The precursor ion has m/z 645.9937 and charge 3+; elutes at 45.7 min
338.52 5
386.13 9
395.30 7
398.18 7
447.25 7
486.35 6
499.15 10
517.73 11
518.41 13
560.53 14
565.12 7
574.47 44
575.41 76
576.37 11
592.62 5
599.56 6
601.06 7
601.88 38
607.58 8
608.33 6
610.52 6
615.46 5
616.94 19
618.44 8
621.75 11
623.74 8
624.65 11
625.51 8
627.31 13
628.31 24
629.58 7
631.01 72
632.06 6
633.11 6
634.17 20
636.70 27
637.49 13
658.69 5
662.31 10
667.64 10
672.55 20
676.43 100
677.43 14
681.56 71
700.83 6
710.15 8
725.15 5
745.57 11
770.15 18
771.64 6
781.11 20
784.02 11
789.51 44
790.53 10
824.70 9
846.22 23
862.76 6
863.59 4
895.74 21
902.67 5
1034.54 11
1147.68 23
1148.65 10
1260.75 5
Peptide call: DPGQTYKEDIITGAASAAK (99%)
PTMs: none
Precursor error: +0.4 ppm
Share of listed intensity explained: 58%
Backbone bonds with an ion: 12 of 18
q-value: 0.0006
Protein: Dihydroorotase (pyrC, A0A1M6B5T2)
Residues: 71-89
Taxon: Butyrivibrio fibrisolvens
Identified fragments:
395.30,y9++
398.18,b4
447.25,y5
517.73,b9++
518.41,y6
575.41,y7
576.37,y7 isotope
631.01,b11++
662.31,b6
672.55,b12-H2O++
676.43,y8
677.43,y8 isotope
681.56,b12++
710.15,b13++
745.57,b14++
770.15,y15++
781.11,b15++
789.51,y9
824.70,b16++
862.76,y17++
895.74,b18++
902.67,y10
1034.54,b9
1147.68,b10
1148.65,b10 isotope
1260.75,b11

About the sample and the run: Sample conditions: medium: YCFA medium. The sample was digested using trypsin. Fragmentation was carried out by CID. Low-resolution MS/MS; allow 0.5 m/z on fragment masses.